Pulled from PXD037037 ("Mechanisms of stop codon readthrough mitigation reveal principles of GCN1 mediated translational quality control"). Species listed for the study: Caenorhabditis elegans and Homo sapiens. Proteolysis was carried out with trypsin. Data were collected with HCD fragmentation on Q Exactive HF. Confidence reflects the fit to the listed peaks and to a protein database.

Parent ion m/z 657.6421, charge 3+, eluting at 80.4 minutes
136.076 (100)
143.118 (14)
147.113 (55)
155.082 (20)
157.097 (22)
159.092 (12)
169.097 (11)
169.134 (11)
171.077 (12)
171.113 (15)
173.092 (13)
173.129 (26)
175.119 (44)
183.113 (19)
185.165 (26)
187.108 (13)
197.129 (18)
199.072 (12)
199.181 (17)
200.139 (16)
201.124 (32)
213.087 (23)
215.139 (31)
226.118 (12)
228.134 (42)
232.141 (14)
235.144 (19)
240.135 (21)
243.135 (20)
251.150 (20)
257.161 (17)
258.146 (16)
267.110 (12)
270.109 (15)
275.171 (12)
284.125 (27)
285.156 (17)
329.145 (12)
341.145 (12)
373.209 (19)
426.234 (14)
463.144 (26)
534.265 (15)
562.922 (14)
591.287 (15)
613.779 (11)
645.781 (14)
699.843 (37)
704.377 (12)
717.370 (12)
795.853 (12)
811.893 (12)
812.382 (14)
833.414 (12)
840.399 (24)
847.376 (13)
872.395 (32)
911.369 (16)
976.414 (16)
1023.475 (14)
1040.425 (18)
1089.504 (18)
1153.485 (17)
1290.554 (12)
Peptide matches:
  GGLGPDALHLESC[Carbamidomethyl]M[Oxidation]NQQK (90%)
Mods: carbamidomethylation on C13 and oxidation on M14; Elemental formula: C80H131N25O29S2; Theoretical neutral mass: 1969.8986 Da; Precursor mass error: +3.0 ppm; Explained intensity: 32%; Protein match: Probable 4-aminobutyrate aminotransferase, mitochondrial (gta-1, Q21217); Taxon: Caenorhabditis elegans; Observed mass: 1969.904 Da
Marked peaks: y1 at 147.11 | y2 at 275.17 | y7 at 911.37 | y10 at 1290.55 | y10++ at 645.78 | y15++ at 872.40 | b3 at 228.13 | b4 at 285.16 | y2-H2O at 257.16 | y2-NH3 at 258.15 | y7-CH4SO at 847.38 | y8-CH4SO at 976.41 | y9-CH4SO at 1089.50 | y10-CH4SO++ at 613.78 | y15-CH4SO++ at 840.40 | a3 at 200.14 | internal GPD at 270.11 | internal PDA at 284.13 | internal GPDA at 341.15 | internal PDALH at 534.27